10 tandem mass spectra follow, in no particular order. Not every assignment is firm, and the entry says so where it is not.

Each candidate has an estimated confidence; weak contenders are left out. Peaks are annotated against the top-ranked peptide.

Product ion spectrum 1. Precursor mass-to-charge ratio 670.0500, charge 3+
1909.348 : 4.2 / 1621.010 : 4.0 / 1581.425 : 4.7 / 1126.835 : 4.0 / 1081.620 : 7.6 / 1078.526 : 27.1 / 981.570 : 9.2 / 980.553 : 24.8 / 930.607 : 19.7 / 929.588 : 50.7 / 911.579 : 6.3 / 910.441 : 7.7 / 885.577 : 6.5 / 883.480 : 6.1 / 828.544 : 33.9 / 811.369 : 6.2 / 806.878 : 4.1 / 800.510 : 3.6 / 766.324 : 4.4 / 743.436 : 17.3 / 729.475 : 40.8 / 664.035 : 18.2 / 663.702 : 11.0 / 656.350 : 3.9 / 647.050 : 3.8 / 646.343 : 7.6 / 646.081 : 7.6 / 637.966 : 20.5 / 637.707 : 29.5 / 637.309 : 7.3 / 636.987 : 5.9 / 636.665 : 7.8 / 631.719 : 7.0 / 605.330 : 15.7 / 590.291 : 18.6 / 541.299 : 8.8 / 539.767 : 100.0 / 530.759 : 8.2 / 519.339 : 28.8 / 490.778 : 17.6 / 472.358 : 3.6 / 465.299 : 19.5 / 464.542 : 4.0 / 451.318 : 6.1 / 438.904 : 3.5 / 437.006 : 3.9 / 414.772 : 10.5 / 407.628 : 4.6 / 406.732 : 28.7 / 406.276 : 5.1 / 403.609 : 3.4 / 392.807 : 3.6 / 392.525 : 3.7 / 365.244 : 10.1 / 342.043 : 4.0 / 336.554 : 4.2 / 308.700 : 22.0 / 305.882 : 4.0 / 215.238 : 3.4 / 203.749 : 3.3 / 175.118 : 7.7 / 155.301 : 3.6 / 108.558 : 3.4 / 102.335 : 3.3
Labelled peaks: 175.118 = y1; 743.436 = y7; 910.441 = y8; 1078.526 = y10; 539.767 = y10^2+; 590.291 = y11^2+; 519.339 = b2; 729.475 = b4; 828.544 = b5; 929.588 = b6; 406.732 = y8-H3PO4^2+; 883.480 = y9-H3PO4; 980.553 = y10-H3PO4; 490.778 = y10-H3PO4^2+; 530.759 = y10-H2O^2+; 541.299 = y11-H3PO4^2+; 911.579 = b6-H2O; 663.702 = p-H2O^3+; 664.035 = p-NH3^3+
Candidate: [iTRAQ8plex]-TLPLVTPAS[Phospho]PTTVAVR at M+1
Chance of being right: 0.90
Elemental formula: C80[13C]7H152N22[15N]O28P
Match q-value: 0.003
Observed mass: 2007.128 Da (M+1 peak)
Stretches of unproven order: T1-L2, P3-L4, P7-A8, P10-V15

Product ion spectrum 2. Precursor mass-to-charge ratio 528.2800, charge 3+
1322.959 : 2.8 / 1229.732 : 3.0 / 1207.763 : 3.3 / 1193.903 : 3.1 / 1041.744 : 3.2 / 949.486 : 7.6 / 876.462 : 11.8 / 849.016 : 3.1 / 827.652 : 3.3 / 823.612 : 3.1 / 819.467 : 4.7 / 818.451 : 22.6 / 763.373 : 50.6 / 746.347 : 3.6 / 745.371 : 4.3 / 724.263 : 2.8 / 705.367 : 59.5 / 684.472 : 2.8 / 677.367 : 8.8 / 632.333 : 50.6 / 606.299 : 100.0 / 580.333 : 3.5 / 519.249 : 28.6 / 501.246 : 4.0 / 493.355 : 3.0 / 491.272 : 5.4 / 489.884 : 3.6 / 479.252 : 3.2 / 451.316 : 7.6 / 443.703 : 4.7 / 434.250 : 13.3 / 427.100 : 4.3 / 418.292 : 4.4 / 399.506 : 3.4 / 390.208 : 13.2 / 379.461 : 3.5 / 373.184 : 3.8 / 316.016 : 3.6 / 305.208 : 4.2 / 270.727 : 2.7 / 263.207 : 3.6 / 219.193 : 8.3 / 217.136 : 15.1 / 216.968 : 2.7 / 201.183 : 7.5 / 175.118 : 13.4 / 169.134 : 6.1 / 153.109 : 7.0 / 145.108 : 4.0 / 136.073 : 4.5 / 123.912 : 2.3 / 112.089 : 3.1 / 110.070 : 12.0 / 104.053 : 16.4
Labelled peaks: 175.118 = y1; 390.208 = y3; 519.249 = y4; 632.333 = y5; 763.373 = y6; 876.462 = y7; 434.250 = b1; 491.272 = b2; 606.299 = b3; 705.367 = b4; 818.451 = b5; 949.486 = b6; 373.184 = y3-NH3; 746.347 = y6-NH3; 104.053 = immonium M; 305.208 = whole tag
Candidate: [iTRAQ8plex]-EGDVIMLENTR at M+2
Chance of being right: 0.99
Elemental formula: C59[13C]7H113N18[15N]O23S
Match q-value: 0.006
Observed mass: 1581.818 Da (M+2 peak)
Stretches of unproven order: N9-T10

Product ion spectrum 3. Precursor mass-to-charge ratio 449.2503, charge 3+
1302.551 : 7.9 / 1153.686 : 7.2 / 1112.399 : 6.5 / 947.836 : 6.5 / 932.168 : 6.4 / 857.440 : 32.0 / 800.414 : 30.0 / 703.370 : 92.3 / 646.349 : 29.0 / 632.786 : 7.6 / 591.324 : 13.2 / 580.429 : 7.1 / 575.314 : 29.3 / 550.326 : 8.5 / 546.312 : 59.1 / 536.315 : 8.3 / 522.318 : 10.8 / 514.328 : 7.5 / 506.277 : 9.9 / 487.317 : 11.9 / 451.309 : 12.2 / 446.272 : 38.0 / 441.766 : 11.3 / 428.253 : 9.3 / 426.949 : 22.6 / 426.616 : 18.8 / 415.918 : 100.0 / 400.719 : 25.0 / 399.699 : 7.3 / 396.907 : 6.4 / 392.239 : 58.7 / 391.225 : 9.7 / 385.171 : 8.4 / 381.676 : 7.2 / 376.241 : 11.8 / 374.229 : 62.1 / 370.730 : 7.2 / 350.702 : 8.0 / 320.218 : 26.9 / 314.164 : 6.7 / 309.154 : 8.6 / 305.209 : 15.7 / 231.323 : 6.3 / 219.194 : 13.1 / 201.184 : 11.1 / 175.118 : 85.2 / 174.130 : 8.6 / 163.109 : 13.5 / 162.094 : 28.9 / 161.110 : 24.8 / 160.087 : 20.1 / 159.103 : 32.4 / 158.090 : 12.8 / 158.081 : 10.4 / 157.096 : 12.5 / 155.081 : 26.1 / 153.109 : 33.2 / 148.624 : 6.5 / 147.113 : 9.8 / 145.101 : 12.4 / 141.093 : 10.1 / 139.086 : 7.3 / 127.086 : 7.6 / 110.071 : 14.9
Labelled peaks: 175.118 = y1; 446.272 = y4; 575.314 = y5; 646.349 = y6; 703.370 = y7; 800.414 = y8; 400.719 = y8^2+; 857.440 = y9; 392.239 = b1; 546.312 = b3; 158.090 = y1-NH3; 428.253 = y4-H2O; 309.154 = internal-PGPG; 305.209 = whole tag
Candidate: [iTRAQ8plex]-SPGPGAQ[Deamidated]SALR
Chance of being right: 0.99
Elemental formula: C50[13C]7H96N17[15N]O19
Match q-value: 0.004
Observed mass: 1344.729 Da
Stretches of unproven order: S8-L10

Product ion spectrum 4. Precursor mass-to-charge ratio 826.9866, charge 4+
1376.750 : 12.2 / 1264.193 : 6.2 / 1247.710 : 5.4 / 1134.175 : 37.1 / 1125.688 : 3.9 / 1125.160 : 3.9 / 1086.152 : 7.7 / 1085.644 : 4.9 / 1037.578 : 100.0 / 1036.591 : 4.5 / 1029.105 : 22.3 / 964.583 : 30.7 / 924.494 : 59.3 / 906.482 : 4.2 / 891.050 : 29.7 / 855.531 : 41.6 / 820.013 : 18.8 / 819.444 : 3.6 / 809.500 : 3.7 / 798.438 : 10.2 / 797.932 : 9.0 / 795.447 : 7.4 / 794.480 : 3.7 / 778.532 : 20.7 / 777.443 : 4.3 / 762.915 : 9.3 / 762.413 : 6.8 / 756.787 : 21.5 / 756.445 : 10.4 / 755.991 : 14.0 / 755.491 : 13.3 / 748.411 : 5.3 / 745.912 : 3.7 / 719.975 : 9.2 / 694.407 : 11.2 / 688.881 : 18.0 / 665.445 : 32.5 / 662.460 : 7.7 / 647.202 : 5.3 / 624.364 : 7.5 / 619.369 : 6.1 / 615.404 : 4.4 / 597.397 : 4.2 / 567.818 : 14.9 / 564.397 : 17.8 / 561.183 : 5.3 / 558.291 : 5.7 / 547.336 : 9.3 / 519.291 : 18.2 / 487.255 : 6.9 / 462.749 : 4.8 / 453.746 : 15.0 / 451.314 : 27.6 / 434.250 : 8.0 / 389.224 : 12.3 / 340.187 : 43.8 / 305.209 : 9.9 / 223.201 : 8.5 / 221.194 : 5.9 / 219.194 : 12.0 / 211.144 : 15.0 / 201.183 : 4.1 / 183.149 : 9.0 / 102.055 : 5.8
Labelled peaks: 451.314 = y1; 564.397 = y2; 665.445 = y3; 778.532 = y4; 662.460 = y6^2+; 719.975 = y7^2+; 755.491 = y8^2+; 820.013 = y9^2+; 855.531 = y10^2+; 891.050 = y11^2+; 964.583 = y12^2+; 1029.105 = y13^2+; 1085.644 = y14^2+; 1134.175 = y15^2+; 756.445 = y15^3+; 434.250 = b1; 547.336 = b2; 694.407 = b3; 795.447 = b4; 924.494 = b5; 1037.578 = b6; 1247.710 = b8; 1376.750 = b9; 1125.160 = y15-H2O^2+; 777.443 = b4-H2O; 906.482 = b5-H2O; 183.149 = internal-LP-CO; 211.144 = internal-LP; 340.187 = internal-ELP; 487.255 = internal-PLEF; 558.291 = internal-PLEFA; 619.369 = internal-ADK[iTRAQ8plex]; 748.411 = internal-EADK[iTRAQ8plex]; 102.055 = immonium E; 305.209 = whole tag; 755.991 = y8^2+ iso1; 1086.152 = y14^2+ iso1
Candidate: [iTRAQ8plex]-EIFTELPLEFAAEADK[iTRAQ8plex]LLTLK[iTRAQ8plex] at M+1
Chance of being right: 0.99
Elemental formula: C133[13C]21H251N32[15N]3O43
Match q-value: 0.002
Observed mass: 3303.917 Da (M+1 peak)
Stretches of unproven order: K16-L17

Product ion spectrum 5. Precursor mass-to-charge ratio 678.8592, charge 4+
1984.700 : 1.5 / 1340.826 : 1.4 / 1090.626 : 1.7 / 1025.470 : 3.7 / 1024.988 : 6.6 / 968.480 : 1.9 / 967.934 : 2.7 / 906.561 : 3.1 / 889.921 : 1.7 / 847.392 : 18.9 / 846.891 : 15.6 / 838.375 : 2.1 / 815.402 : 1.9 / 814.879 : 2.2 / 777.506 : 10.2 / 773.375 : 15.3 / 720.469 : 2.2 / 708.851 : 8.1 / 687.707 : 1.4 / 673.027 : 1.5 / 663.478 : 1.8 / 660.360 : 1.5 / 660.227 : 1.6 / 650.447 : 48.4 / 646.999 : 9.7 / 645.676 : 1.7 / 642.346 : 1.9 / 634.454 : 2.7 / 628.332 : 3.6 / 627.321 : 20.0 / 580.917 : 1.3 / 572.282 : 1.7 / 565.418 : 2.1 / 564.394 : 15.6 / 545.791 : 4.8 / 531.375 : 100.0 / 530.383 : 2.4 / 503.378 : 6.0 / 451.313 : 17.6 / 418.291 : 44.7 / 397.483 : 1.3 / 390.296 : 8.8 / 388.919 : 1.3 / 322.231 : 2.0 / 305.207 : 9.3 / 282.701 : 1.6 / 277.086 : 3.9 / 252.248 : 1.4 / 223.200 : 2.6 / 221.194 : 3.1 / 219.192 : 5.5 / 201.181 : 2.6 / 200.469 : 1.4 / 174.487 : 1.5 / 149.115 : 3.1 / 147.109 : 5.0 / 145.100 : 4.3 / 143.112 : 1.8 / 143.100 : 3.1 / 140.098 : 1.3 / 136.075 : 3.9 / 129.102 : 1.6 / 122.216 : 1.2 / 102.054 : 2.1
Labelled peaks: 451.313 = y1; 564.394 = y2; 282.701 = y2^2+; 663.478 = y3; 777.506 = y5; 906.561 = y6; 545.791 = b7^2+; 627.321 = b8^2+; 708.851 = b9^2+; 773.375 = b10^2+; 846.891 = b11^2+; 967.934 = b13^2+; 1024.988 = b15^2+; 838.375 = b11-NH3^2+; 102.054 = immonium E; 136.075 = immonium Y; 847.392 = b11^2+ iso1
Candidate: [iTRAQ8plex]-TREGNDLYYEM[Oxidation]IEGGVIK[iTRAQ8plex] at M+1
Chance of being right: 0.99
Elemental formula: C105[13C]14H191N29[15N]2O38S
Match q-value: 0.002
Observed mass: 2711.408 Da (M+1 peak)
Stretches of unproven order: T1-L7

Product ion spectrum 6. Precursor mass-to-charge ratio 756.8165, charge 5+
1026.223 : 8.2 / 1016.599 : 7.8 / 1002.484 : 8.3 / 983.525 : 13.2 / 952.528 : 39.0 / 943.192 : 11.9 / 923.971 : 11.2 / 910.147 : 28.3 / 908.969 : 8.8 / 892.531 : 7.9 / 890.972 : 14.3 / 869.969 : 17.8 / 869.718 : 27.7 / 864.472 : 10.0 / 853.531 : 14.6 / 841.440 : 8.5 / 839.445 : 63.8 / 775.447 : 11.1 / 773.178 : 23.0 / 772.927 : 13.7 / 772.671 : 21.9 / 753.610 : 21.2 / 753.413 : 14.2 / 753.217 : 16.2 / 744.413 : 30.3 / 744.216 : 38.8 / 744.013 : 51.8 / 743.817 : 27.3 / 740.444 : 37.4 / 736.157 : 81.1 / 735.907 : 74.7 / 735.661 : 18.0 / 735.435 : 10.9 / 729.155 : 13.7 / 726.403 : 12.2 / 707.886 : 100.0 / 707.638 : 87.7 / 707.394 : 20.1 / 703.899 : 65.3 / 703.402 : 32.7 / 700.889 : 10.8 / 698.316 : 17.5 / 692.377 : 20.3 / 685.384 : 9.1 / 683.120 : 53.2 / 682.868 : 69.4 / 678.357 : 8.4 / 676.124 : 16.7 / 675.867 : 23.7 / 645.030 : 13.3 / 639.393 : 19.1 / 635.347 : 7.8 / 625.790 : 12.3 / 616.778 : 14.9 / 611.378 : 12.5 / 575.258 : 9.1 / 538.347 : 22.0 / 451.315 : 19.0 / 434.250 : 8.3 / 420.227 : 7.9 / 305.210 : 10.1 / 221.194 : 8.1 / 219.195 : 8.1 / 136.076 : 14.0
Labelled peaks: 635.347 = y5; 692.377 = y6; 839.445 = y7; 420.227 = y7^2+; 952.528 = y8; 645.030 = y15^3+; 726.403 = y17^3+; 434.250 = b1; 923.971 = b11^2+; 864.472 = b16^3+; 910.147 = b17^3+; 943.192 = b18^3+; 775.447 = y7-CH4SO; 678.357 = y12-NH3^2+; 743.817 = p-CH4SO^5+; 753.217 = p-NH3^5+; 136.076 = immonium Y; 305.210 = whole tag; 744.013 = p-CH4SO^5+ iso1; 744.216 = p-CH4SO^5+ iso2; 744.413 = p-CH4SO^5+ iso3; 753.413 = p-NH3^5+ iso1; 753.610 = p-NH3^5+ iso2
Candidate: [iTRAQ8plex]-ELSASYTNK[iTRAQ8plex]EDGK[iTRAQ8plex]APSHVIFGSM[Oxidation]LLR at M+1
Chance of being right: 0.30
Also possible: [iTRAQ8plex]-QGHK[iTRAQ8plex]NDPGYILSVC[Carbamidomethyl]RAHEQLQTTSK[iTRAQ8plex] (confidence 0.20); [iTRAQ8plex]-ELSASYTN[Deamidated]K[iTRAQ8plex]EDGK[iTRAQ8plex]APSHVIFGSM[Oxidation]LLR (confidence 0.05)
Observed mass: 3779.046 Da (M+1 peak)

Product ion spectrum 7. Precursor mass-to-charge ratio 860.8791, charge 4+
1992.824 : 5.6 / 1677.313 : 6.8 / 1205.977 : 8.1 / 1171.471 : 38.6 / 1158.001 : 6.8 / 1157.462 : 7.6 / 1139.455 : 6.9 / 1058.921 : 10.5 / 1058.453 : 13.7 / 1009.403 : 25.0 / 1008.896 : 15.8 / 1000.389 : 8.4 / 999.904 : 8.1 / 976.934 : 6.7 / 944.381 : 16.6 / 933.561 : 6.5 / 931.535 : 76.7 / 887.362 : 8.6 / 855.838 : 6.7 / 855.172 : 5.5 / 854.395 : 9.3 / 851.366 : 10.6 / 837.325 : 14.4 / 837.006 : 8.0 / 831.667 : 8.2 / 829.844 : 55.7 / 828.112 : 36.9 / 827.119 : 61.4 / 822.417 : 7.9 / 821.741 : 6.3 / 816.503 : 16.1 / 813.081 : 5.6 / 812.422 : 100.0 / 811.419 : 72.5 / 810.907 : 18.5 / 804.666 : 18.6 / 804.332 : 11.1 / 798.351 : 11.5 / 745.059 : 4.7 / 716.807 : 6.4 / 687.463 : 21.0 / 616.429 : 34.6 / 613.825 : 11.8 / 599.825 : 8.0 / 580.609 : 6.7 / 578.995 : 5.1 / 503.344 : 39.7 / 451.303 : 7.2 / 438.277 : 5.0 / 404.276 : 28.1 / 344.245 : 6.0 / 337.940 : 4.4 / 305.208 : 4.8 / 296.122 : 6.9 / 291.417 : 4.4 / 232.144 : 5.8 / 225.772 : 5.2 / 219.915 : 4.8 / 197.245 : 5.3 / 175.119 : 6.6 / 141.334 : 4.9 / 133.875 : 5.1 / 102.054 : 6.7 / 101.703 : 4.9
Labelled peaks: 175.119 = y1; 232.144 = y2; 851.366 = y7; 716.807 = y12^2+; 829.844 = y14^2+; 887.362 = y15^2+; 944.381 = y16^2+; 1008.896 = y17^2+; 1058.453 = y18^2+; 837.006 = y21^3+; 404.276 = b1; 503.344 = b2; 616.429 = b3; 687.463 = b4; 816.503 = b5; 931.535 = b6; 999.904 = y17-H2O^2+; 1000.389 = y17-NH3^2+; 1157.462 = y20-H3PO4^2+; 1205.977 = y21-H3PO4^2+; 102.054 = immonium E; 1009.403 = y17^2+ iso1
Candidate: [iTRAQ8plex]-VVLAEDPS[Phospho]EVENDPESEDHIDDEM[Oxidation]LGR at M+1
Chance of being right: 0.98
Elemental formula: C132[13C]7H220N36[15N]O60PS
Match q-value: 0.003
Observed mass: 3439.487 Da (M+1 peak)
Stretches of unproven order: P7-E9, P14-E15, S16-I20, D21-L25

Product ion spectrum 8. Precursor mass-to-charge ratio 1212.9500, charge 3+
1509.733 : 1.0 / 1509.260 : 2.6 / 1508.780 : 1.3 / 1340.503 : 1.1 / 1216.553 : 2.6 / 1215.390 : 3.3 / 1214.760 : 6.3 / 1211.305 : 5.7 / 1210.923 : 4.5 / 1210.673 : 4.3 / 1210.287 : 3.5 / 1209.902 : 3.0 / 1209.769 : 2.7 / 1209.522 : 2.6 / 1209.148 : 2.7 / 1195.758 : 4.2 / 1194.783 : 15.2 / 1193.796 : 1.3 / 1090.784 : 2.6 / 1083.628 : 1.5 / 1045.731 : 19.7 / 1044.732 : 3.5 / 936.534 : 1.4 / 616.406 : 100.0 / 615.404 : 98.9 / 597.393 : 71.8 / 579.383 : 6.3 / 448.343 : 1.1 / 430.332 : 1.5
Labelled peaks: 1340.503 = y12
Candidate: [iTRAQ8plex]-SVTPGQQILVADGSLVLTVLSC[Carbamidomethyl]DEAAGEVSC[Carbamidomethyl]R at M+1
Chance of being right: 0.45
Also possible: [iTRAQ8plex]-AMHYFDNLVISVAALM[Oxidation]EPVVAEFLAFTFGGG (confidence 0.15); [iTRAQ8plex]-SVTPGQ[Deamidated]QILVADGSLVLTVLSC[Carbamidomethyl]DEAAGEVSC[Carbamidomethyl]R (confidence 0.05); [iTRAQ8plex]-SVTPGQQ[Deamidated]ILVADGSLVLTVLSC[Carbamidomethyl]DEAAGEVSC[Carbamidomethyl]R (confidence 0.05)
Observed mass: 3635.828 Da (M+1 peak)

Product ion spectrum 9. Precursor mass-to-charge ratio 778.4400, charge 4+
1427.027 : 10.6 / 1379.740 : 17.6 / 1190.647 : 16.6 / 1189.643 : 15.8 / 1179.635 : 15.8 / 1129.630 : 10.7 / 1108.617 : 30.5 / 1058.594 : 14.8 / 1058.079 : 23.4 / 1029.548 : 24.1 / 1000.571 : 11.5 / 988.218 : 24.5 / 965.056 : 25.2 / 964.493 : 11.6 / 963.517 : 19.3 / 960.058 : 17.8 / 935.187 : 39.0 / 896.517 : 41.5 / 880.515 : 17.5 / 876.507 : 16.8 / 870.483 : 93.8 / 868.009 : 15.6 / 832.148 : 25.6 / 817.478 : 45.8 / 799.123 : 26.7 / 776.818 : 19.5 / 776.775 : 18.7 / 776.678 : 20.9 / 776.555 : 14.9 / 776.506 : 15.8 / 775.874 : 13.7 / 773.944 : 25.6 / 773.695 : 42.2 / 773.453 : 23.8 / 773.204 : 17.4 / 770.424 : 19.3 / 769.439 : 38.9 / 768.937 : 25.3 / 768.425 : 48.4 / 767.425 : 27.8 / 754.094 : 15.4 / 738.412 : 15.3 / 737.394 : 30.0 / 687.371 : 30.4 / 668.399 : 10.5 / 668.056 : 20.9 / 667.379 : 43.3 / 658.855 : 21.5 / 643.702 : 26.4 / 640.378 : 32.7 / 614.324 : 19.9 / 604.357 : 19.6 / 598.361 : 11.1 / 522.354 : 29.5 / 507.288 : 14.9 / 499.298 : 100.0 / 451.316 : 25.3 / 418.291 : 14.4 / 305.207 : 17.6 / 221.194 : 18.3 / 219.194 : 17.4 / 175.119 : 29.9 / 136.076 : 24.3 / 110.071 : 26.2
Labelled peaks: 175.119 = y1; 499.298 = y4; 614.324 = y5; 1189.643 = y10; 868.009 = y12^2+; 896.517 = y13^2+; 965.056 = y14^2+; 643.702 = y14^3+; 1000.571 = y15^2+; 667.379 = y15^3+; 1058.079 = y16^2+; 604.357 = b3; 767.425 = b4; 880.515 = b5; 1108.617 = b7; 1179.635 = b8; 658.855 = b9^2+; 687.371 = b10^2+; 960.058 = b12^2+; 640.378 = b12^3+; 799.123 = b16^3+; 832.148 = b17^3+; 870.483 = b18^3+; 110.071 = immonium H; 136.076 = immonium Y; 768.425 = b4 iso1; 1190.647 = y10 iso1
Candidate: [iTRAQ8plex]-GIEYLLDAHGIK[iTRAQ8plex]PIEHVDPLNR at M+3
Chance of being right: 0.99
Elemental formula: C127[13C]14H227N37[15N]2O39
Observed mass: 3109.731 Da (M+3 peak)
Stretches of unproven order: G1-E3, I11-K12, P13-H16, P19-N21

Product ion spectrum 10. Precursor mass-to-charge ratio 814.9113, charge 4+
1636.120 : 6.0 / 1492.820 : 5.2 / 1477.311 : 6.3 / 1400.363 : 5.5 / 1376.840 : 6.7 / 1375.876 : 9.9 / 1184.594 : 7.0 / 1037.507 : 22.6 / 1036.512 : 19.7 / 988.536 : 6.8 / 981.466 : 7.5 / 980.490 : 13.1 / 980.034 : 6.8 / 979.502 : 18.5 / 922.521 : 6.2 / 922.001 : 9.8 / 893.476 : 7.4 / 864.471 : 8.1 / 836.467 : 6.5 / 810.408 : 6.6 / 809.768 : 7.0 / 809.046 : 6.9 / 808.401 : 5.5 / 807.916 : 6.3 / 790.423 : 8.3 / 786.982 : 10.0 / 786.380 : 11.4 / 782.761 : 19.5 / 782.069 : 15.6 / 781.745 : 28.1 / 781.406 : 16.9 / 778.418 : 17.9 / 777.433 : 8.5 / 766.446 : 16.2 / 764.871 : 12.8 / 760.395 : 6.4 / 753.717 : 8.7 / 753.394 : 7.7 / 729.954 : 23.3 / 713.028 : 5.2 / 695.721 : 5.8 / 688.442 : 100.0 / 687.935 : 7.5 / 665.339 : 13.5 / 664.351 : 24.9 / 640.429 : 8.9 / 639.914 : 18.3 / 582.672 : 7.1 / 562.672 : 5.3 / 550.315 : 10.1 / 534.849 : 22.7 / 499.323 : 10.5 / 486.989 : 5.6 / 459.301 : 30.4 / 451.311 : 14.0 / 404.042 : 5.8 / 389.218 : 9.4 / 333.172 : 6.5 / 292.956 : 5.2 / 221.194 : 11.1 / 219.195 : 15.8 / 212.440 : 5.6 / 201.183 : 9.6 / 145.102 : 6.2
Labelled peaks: 451.311 = y1; 499.323 = y3^2+; 534.849 = y4^2+; 639.914 = y6^2+; 1375.876 = y7; 688.442 = y7^2+; 459.301 = y7^3+; 893.476 = y10^2+; 922.001 = y11^2+; 550.315 = b3; 664.351 = b4; 777.433 = b5; 864.471 = b6; 979.502 = b7; 1036.512 = b8; 729.954 = y8-H3PO4^2+; 786.982 = y9-H3PO4^2+; 760.395 = b5-NH3; 836.467 = a6; 1037.507 = b8 iso1
Candidate: [iTRAQ8plex]-SSANLSDGFNDGDNT[Phospho]PPIANK[iTRAQ8plex]K[iTRAQ8plex] at M+2
Chance of being right: 0.50
Also possible: [iTRAQ8plex]-SSANLSDGFN[Deamidated]DGDNT[Phospho]PPIANK[iTRAQ8plex]K[iTRAQ8plex] at M+1 (confidence 0.35); [iTRAQ8plex]-SSAN[Deamidated]LSDGFNDGDNT[Phospho]PPIANK[iTRAQ8plex]K[iTRAQ8plex] at M+1 (confidence 0.10)
Observed mass: 3255.616 Da (M+2 peak)

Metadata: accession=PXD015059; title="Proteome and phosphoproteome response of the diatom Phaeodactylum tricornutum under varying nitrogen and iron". Biological source: Phaeodactylum tricornutum. Proteolytic enzyme: trypsin. Instrument = LTQ Orbitrap Velos.